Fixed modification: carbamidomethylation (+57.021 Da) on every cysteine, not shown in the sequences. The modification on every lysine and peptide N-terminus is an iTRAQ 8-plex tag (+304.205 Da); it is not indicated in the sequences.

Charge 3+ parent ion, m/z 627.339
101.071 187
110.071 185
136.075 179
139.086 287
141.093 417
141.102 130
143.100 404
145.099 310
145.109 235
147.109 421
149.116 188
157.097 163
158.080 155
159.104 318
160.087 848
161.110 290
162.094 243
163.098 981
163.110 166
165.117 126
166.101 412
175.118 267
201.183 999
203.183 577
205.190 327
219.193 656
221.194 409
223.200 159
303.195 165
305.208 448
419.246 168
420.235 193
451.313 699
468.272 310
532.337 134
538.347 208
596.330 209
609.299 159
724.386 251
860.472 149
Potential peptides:
#1 YQQFGTAGNASK, probability 90%
Mods: only the fixed ones; Calculated mass: 1879.0049 Da; Intensity explained: 19%
Assigned peaks: Q immonium 101.071; Y immonium 136.075; intact tag 305.208; y1 451.313; b1 468.272; y2 538.347; b2 596.330; b3 724.386

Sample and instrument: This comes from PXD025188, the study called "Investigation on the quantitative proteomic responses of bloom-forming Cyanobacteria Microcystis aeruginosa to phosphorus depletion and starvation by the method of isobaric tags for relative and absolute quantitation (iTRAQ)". Species: Microcystis aeruginosa. Recorded for this sample: strain: FACHB-905; material: cells; medium: BG-11 with varied phosphorus; time: 7 days; mixed conditions: phosphorus 5.4 mg/L (2 replicates), 0.054 mg/L (3 replicates), 0 mg/L (3 replicates); fraction: SCX fraction 10. The peptides result from digestion with trypsin. Acquired on Q Exactive HF with HCD.